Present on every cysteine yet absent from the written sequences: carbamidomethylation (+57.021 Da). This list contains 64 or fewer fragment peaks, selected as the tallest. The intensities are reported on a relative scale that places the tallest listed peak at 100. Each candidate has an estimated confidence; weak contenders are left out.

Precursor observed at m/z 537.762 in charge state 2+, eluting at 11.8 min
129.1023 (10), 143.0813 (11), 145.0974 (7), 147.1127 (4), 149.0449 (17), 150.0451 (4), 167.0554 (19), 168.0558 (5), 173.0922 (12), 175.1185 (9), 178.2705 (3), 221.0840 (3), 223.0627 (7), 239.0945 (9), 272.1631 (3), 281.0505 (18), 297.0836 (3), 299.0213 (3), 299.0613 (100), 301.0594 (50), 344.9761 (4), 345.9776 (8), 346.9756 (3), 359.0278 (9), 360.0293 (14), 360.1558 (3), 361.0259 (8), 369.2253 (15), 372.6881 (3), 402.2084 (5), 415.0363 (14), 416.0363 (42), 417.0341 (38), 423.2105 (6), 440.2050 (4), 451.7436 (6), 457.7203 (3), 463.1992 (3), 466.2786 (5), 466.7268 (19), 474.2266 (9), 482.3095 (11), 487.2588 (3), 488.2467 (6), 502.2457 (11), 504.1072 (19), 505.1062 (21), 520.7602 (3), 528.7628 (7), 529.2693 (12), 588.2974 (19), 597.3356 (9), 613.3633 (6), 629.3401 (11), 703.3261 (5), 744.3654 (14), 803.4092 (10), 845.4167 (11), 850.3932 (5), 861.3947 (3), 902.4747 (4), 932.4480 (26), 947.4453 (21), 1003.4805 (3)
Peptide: AASTDYYKR (99%)
Modifications: none; Elemental formula: C47H71N13O16; Calculated mass: 1073.5142 Da; Bond coverage: 7 of 8; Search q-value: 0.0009; Source protein: Pyruvate dehydrogenase E1 component subunit alpha, somatic form, mitochondrial (Pdha1, P35486); Residues: 237-245; Neutral mass: 1073.509 Da; Peptide ends: one end was not made by the enzyme
Annotated peaks:
- b2, 143.0813
- y1, 175.1185
- y5^2, 372.6881
- y6^2, 423.2105
- y7-H2O^2, 457.7203
- y3, 466.2786
- y7^2, 466.7268
- y8^2, 502.2457
- p-H2O^2, 528.7628
- y4, 629.3401
- y5, 744.3654
- y6, 845.4167
- y7, 932.4480
- y8, 1003.4805

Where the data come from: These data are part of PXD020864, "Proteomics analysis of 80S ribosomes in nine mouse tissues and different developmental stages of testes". Sample: Mus musculus. The sample: material: brain; time: adult; extract: 80S ribosome (monosome) proteins. enzyme=trypsin. Acquisition: HCD on Orbitrap Fusion Lumos.